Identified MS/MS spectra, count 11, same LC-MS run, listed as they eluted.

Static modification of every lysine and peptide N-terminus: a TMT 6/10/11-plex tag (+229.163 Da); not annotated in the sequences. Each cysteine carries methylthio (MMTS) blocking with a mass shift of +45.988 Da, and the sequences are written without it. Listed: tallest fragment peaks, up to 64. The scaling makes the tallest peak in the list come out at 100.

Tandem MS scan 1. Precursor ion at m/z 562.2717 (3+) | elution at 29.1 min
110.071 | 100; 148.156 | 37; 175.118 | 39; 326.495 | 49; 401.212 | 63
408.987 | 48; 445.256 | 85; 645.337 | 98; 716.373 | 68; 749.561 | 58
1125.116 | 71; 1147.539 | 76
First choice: SQAEASESQHPER
Posterior probability: 0.99
Calculated mass: 1683.8015 Da; Mass error: -4.9 ppm; Bonds covered: 6 of 12; Organism: Rattus norvegicus; Measured neutral mass: 1683.793 Da
Fragment assignments: y1 +R at 175.118, y3 +PE at 401.212, b2 +SQ at 445.256, b4 +AE at 645.337, b5 +A at 716.373, b9 at 1147.539, immonium H at 110.071

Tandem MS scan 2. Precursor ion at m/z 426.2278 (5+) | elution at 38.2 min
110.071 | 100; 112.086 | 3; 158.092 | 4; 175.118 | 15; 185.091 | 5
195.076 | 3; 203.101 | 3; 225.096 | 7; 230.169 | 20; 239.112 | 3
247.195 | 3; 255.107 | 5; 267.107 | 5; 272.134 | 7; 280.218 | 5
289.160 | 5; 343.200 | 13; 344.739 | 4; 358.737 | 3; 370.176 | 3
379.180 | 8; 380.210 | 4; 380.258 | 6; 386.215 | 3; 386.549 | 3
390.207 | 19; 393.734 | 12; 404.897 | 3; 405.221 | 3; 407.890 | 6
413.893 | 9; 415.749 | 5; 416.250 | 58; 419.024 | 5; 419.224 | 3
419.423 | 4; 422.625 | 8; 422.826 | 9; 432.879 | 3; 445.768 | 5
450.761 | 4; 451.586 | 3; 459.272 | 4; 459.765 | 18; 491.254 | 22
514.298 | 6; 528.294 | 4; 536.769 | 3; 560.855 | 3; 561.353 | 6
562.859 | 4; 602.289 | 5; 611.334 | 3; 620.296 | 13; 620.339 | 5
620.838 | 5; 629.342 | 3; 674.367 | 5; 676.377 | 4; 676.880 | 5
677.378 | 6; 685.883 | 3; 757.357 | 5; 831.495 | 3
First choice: KEDSHTTLHETTNR
Posterior probability: 0.99
Calculated mass: 2126.1122 Da; Mass error: -4.5 ppm; Bonds covered: 12 of 13; Organism: Rattus norvegicus; Measured neutral mass: 2126.103 Da
Fragment assignments: y1 +R at 175.118, y2 +N at 289.160, y3 +T at 390.207, y4 +T at 491.254, y5 +E at 620.296, y6 +H at 757.357, y6^2+ at 379.180, y9^2+ +TTL at 536.769, y11^3+ +SH at 432.879, b2^2+ +KE at 358.737, b3 +D at 831.495, b3^2+ at 416.250, b4^2+ +S at 459.765, b5^2+ +H at 528.294, b6^3+ +T at 386.215, b7^2+ +T at 629.342, b8^2+ +L at 685.883, y1-NH3 at 158.092, y2-NH3 at 272.134, y5-H2O at 602.289, y6-H2O^2+ at 370.176, b4-H2O^2+ at 450.761, b7-H2O^2+ at 620.339, b8-H2O^2+ at 676.880, parent-H2O^5+ at 422.625, parent-NH3^5+ at 422.826, internal TT-H2O at 185.091, internal TT at 203.101, internal SH at 225.096, internal HT at 239.112, internal HE at 267.107, immonium H at 110.071, immonium R-NH3 at 112.086, tag ion at 230.169, b6^3+ isotope at 386.549, b7-H2O^2+ isotope at 620.838, b8-H2O^2+ isotope at 677.378

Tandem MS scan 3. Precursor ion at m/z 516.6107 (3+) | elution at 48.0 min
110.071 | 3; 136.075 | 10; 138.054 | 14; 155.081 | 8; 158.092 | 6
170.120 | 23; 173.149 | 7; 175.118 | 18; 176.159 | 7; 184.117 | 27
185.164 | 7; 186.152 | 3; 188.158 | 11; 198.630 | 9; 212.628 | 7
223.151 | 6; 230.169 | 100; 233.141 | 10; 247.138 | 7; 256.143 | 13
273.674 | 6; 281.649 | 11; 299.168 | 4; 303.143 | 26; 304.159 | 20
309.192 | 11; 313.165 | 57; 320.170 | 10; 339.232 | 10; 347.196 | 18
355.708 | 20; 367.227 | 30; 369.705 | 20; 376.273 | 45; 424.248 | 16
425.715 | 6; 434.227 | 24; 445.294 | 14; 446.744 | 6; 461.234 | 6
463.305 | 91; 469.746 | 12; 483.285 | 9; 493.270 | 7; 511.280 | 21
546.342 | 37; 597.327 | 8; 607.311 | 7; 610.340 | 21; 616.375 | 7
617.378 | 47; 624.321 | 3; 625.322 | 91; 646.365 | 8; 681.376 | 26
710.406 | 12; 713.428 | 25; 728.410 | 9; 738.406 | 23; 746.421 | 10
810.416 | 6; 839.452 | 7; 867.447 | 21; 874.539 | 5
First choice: HGSNLEAM[Oxidation]SK
Posterior probability: 0.99
Calculated mass: 1546.8179 Da; Mass error: -4.9 ppm; Bonds covered: 9 of 9; Measured neutral mass: 1546.810 Da
Fragment assignments: y1 +K at 376.273, y2 +S at 463.305, y3 +M[Oxidation] at 610.340, y4 +A at 681.376, y5 +E at 810.416, b1 +H at 367.227, b1^2+ at 184.117, b2 +G at 424.248, b2^2+ at 212.628, b3 +S at 511.280, b3^2+ at 256.143, b4 +N at 625.322, b4^2+ at 313.165, b5 +L at 738.406, b5^2+ at 369.705, b6 +E at 867.447, b6^2+ at 434.227, b7^2+ +A at 469.746, y2-H2O at 445.294, y2-H2O^2+ at 223.151, y3-CH4SO at 546.342, y4-CH4SO at 617.378, y5-CH4SO at 746.421, b3-H2O at 493.270, b3-H2O^2+ at 247.138, b4-H2O at 607.311, b4-H2O^2+ at 304.159, b6-NH3^2+ at 425.715, b7-NH3^2+ at 461.234, a1 at 339.232, a3 at 483.285, a4 at 597.327, a5 at 710.406, a6 at 839.452, immonium H at 110.071, tag ion at 230.169

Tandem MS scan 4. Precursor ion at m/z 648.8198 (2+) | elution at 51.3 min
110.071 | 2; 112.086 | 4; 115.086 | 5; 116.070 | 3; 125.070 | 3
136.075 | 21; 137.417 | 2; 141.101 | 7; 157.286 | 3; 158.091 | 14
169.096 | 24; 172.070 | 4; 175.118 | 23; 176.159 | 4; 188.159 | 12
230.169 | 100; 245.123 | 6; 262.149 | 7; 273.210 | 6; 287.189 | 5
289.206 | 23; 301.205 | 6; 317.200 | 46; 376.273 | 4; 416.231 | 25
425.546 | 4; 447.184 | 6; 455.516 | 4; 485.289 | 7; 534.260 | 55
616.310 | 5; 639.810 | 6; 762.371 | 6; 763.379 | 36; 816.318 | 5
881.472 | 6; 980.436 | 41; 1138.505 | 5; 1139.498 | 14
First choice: SPAYDGNTSR
Posterior probability: 0.99
Calculated mass: 1295.6309 Da; Mass error: -4.5 ppm; Bonds covered: 5 of 9; Measured neutral mass: 1295.625 Da
Fragment assignments: y1 +R at 175.118, y2 +S at 262.149, y5 +GNT at 534.260, y9 at 980.436, b1 +S at 317.200, b3 +PA at 485.289, b5 +YD at 763.379, y1-NH3 at 158.091, y2-NH3 at 245.123, a1 at 289.206, parent-H2O^2+ at 639.810, internal PA-CO at 141.101, internal PA at 169.096, internal GN at 172.070, internal PAYD at 447.184, immonium R-NH3 at 112.086, immonium Y at 136.075, tag ion at 230.169

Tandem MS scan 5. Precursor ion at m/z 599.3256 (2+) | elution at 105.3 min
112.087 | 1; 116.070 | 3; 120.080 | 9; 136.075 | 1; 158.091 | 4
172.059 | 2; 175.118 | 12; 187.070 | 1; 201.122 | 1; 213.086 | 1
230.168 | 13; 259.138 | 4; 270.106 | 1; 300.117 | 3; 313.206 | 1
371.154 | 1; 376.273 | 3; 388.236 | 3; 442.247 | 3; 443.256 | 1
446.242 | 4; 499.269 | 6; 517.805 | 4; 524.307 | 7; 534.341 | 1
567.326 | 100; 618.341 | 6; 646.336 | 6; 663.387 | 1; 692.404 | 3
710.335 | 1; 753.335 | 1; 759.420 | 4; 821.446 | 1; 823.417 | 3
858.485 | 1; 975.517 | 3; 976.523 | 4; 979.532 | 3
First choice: M[Oxidation]EGFIVTR
Posterior probability: 0.99
Calculated mass: 1196.6426 Da; Mass error: -5.0 ppm; Bonds covered: 5 of 7; Measured neutral mass: 1196.637 Da
Fragment assignments: y1 +R at 175.118, y6 at 692.404, y7 +E at 821.446, b4 at 710.335, b5 +I at 823.417, y1-NH3 at 158.091, y2-NH3 at 259.138, b2-CH4SO at 442.247, b3-CH4SO at 499.269, b4-CH4SO at 646.336, b5-CH4SO at 759.420, b6-CH4SO at 858.485, parent-CH4SO^2+ at 567.326, immonium R-NH3 at 112.087, immonium F at 120.080, tag ion at 230.168

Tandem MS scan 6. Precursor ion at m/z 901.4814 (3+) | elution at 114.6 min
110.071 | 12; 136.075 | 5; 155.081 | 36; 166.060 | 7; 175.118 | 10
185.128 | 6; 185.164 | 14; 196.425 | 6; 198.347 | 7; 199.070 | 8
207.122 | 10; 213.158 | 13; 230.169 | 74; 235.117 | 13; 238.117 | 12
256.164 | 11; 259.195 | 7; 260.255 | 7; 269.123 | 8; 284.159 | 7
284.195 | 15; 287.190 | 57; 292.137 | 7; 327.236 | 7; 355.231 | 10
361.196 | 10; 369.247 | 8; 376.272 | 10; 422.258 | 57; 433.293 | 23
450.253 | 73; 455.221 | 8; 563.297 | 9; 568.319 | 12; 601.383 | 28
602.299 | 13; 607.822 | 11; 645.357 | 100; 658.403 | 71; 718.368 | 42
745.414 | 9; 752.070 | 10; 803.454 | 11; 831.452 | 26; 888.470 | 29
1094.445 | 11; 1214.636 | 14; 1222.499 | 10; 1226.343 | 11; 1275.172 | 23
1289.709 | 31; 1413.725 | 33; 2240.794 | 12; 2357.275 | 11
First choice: GYPGNIGPTGAAGAPGPHGSVGPAGK
Posterior probability: 0.90
Calculated mass: 2701.4342 Da; Mass error: -4.4 ppm; Bonds covered: 12 of 25; Organism: Rattus norvegicus; Measured neutral mass: 2701.422 Da
Fragment assignments: y1 +K at 376.272, y2 +G at 433.293, y4 +PA at 601.383, y5 +G at 658.403, y10^2+ at 568.319, y12 +PG at 1289.709, y12^2+ at 645.357, b1 +G at 287.190, b2 +Y at 450.253, b5 +PGN at 718.368, b6 +I at 831.452, b7 +G at 888.470, b11 at 1214.636, b14 +AGA at 1413.725, a1 at 259.195, a2 at 422.258, a6 at 803.454, internal PG at 155.081, internal PH-CO at 207.122, internal PH at 235.117, internal PGN at 269.123, internal GPH at 292.137, internal PTGAAG at 455.221, immonium H at 110.071, immonium Y at 136.075, tag ion at 230.169

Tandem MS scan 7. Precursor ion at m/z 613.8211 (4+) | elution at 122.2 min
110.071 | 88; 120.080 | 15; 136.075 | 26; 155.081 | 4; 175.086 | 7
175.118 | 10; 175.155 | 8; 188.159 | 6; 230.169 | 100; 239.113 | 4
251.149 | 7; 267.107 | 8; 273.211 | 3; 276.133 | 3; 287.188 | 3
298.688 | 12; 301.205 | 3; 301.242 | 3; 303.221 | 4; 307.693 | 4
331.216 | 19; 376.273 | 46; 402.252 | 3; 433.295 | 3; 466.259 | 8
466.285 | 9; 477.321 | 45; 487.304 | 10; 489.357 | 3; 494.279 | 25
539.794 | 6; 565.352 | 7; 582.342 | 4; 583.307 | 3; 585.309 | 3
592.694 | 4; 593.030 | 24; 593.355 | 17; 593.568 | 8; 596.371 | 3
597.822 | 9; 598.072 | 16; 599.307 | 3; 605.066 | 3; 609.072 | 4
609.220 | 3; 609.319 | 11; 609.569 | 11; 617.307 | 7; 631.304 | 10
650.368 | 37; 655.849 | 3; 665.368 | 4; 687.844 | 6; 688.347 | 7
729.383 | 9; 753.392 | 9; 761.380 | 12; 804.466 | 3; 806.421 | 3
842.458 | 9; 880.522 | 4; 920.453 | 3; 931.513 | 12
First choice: TYVGPM[Oxidation]TEHLFPGYHTK
Posterior probability: 0.99
Calculated mass: 2451.2662 Da; Mass error: -4.5 ppm; Bonds covered: 10 of 16; Organism: Rattus norvegicus; Measured neutral mass: 2451.255 Da
Fragment assignments: y1 +K at 376.273, y2 +T at 477.321, y3^2+ +H at 307.693, y6 +PGY at 931.513, y6^2+ at 466.259, y7^2+ +F at 539.794, y10^2+ +EHL at 729.383, b1 +T at 331.216, b2 +Y at 494.279, b4 +VG at 650.368, b9^2+ at 631.304, b10^2+ +L at 687.844, b11^2+ +F at 761.380, y3-H2O at 596.371, y3-H2O^2+ at 298.688, a1 at 303.221, a2 at 466.285, a3 at 565.352, parent-CH4SO^4+ at 597.822, parent-H2O^4+ at 609.319, parent-NH3^4+ at 609.569, internal GP at 155.081, internal HT at 239.113, internal HL at 251.149, internal EH at 267.107, immonium H at 110.071, immonium F at 120.080, immonium Y at 136.075, tag ion at 230.169, parent-CH4SO^4+ isotope at 598.072, b10^2+ isotope at 688.347

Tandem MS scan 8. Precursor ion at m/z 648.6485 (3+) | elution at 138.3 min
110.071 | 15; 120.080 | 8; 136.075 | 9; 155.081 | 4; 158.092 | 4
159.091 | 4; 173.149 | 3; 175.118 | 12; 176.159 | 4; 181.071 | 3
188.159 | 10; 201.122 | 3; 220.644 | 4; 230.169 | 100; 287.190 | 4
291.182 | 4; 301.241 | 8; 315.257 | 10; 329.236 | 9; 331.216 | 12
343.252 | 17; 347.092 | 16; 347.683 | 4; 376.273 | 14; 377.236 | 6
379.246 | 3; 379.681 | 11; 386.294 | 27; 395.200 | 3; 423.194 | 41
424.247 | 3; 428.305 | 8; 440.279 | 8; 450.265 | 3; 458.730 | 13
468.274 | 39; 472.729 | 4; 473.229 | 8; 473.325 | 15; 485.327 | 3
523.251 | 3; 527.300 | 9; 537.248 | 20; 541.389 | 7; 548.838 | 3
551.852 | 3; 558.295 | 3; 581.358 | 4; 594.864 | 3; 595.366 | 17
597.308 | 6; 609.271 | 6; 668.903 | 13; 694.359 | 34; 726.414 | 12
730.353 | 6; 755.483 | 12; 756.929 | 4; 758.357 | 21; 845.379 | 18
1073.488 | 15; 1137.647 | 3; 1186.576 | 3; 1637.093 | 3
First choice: THLCDVEIPGQGPM[Oxidation]R
Posterior probability: 0.99
Calculated mass: 1942.9266 Da; Mass error: -1.5 ppm; Bonds covered: 9 of 14; Measured neutral mass: 1942.924 Da
Fragment assignments: y1 +R at 175.118, y7 at 758.357, y7^2+ at 379.681, b1 +T at 331.216, b2 +H at 468.274, b3 +L at 581.358, b3^2+ at 291.182, b4 +C at 730.353, b5 +D at 845.379, b5^2+ at 423.194, b6^2+ +V at 472.729, b7 +E at 1073.488, b7^2+ at 537.248, b8 +I at 1186.576, y1-NH3 at 158.092, y6-CH4SO at 597.308, y7-CH4SO at 694.359, y7-CH4SO^2+ at 347.683, b2-H2O at 450.265, a2 at 440.279, immonium H at 110.071, tag ion at 230.169

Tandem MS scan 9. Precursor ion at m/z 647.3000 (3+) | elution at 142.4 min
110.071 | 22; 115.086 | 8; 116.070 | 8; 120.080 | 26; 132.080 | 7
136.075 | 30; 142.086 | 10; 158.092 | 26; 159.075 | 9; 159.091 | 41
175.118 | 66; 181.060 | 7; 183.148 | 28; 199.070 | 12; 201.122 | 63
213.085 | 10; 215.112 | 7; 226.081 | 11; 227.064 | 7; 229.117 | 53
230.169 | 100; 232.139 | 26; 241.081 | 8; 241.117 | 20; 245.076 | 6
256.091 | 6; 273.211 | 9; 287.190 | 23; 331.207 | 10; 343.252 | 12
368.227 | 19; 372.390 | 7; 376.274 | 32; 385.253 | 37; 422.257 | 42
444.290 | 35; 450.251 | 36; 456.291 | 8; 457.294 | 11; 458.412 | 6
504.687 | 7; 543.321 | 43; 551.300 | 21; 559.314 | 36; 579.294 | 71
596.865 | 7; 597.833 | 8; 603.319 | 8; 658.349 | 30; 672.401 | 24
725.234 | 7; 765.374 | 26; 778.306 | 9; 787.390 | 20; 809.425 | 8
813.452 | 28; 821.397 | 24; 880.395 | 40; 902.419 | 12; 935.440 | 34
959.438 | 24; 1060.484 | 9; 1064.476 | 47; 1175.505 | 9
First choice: GYEWDTGDEDSAPLR
Posterior probability: 0.99
Calculated mass: 1938.8798 Da; Mass error: -0.9 ppm; Bonds covered: 13 of 14; Measured neutral mass: 1938.878 Da
Fragment assignments: y1 +R at 175.118, y3 +PL at 385.253, y4 +A at 456.291, y5 +S at 543.321, y6 +D at 658.349, y7 +E at 787.390, y8 +D at 902.419, y9 +G at 959.438, y10 +T at 1060.484, y11 +D at 1175.505, b1 +G at 287.190, b2 +Y at 450.251, b3 +E at 579.294, b4 +W at 765.374, b5 +D at 880.395, y1-NH3 at 158.092, y3-NH3 at 368.227, a2 at 422.257, a3 at 551.300, internal TG at 159.075, internal DE-H2O at 227.064, internal DE at 245.076, immonium Y at 136.075, immonium W at 159.091, tag ion at 230.169

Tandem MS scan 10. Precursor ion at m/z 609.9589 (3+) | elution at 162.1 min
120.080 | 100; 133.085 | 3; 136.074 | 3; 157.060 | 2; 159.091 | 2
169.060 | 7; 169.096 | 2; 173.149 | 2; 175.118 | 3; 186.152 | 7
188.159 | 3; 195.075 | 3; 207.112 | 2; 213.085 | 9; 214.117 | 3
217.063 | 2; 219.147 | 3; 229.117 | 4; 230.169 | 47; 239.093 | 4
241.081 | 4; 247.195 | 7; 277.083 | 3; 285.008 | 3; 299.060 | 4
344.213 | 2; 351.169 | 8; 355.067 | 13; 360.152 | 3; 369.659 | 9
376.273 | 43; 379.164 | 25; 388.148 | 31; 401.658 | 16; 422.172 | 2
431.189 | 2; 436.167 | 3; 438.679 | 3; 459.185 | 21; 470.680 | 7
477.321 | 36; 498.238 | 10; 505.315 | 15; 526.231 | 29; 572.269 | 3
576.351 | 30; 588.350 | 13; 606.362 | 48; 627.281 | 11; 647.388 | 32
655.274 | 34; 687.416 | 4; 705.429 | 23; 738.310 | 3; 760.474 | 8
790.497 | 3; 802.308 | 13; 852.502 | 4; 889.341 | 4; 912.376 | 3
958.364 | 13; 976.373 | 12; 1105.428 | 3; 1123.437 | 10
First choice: CFEM[Oxidation]SSFVETK
Posterior probability: 0.99
Calculated mass: 1826.8659 Da; Mass error: -6.0 ppm; Bonds covered: 10 of 10; Measured neutral mass: 1826.855 Da
Fragment assignments: y1 +K at 376.273, y2 +T at 477.321, y3 +E at 606.362, y4 +V at 705.429, y5 +F at 852.502, b1 +C at 379.164, b2 +F at 526.231, b3 +E at 655.274, b4 +M[Oxidation] at 802.308, b5 +S at 889.341, b6 +S at 976.373, b7 +F at 1123.437, y3-H2O at 588.350, y4-H2O at 687.416, y4-H2O^2+ at 344.213, b4-CH4SO at 738.310, b6-CH4SO at 912.376, b6-H2O at 958.364, b7-H2O at 1105.428, a1 at 351.169, a2 at 498.238, a3 at 627.281, internal VE at 229.117, internal EM[Oxidation] at 277.083, immonium F at 120.080, tag ion at 230.169

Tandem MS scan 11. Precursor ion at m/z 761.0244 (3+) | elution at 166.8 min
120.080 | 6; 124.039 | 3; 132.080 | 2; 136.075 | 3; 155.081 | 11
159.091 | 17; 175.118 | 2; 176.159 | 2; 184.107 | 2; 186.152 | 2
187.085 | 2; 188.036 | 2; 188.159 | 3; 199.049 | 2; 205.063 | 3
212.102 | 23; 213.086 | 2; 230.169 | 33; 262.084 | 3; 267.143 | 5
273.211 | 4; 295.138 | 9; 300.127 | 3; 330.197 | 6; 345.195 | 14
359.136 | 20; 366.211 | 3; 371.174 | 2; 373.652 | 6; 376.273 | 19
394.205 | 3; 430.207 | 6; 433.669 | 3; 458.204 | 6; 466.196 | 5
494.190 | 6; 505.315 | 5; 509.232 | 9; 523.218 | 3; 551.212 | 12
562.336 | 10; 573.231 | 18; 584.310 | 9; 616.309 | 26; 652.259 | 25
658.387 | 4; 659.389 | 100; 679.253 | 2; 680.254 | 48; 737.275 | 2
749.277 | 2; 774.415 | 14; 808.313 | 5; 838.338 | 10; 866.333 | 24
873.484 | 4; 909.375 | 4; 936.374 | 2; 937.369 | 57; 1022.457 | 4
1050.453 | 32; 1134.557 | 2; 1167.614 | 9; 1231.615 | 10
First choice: DCGEWAIPGGM[Oxidation]VDPGEK
Posterior probability: 0.99
Calculated mass: 2280.0631 Da; Mass error: -5.1 ppm; Bonds covered: 14 of 16; Measured neutral mass: 2280.051 Da
Fragment assignments: y1 +K at 376.273, y2 +E at 505.315, y3 +G at 562.336, y4 +P at 659.389, y4^2+ at 330.197, y5 +D at 774.415, y6 +V at 873.484, y9 +GGM[Oxidation] at 1134.557, y10 +P at 1231.615, y10^2+ at 616.309, b1 +D at 345.195, b2 +C at 494.190, b3 +G at 551.212, b4 +E at 680.254, b5 +W at 866.333, b6 +A at 937.369, b7 +I at 1050.453, y10-CH4SO at 1167.614, y10-CH4SO^2+ at 584.310, a2 at 466.196, a3 at 523.218, a4 at 652.259, a5 at 838.338, a6 at 909.375, a7 at 1022.457, internal PG at 155.081, internal GM[Oxidation] at 205.063, internal PGG at 212.102, internal DP at 213.086, internal GGM[Oxidation] at 262.084, internal PGGM[Oxidation] at 359.136, internal PGGM[Oxidation]V at 458.204, internal PGGM[Oxidation]VD at 573.231, immonium W at 159.091, tag ion at 230.169

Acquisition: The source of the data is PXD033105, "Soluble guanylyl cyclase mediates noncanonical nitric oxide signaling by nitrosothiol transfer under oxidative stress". Organisms in this study: Mus musculus and Rattus norvegicus. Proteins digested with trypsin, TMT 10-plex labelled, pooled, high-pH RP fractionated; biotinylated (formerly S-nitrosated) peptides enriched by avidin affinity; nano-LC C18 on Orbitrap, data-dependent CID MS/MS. Proteins were subjected to digestion with trypsin. Spectrometer: Q Exactive HF.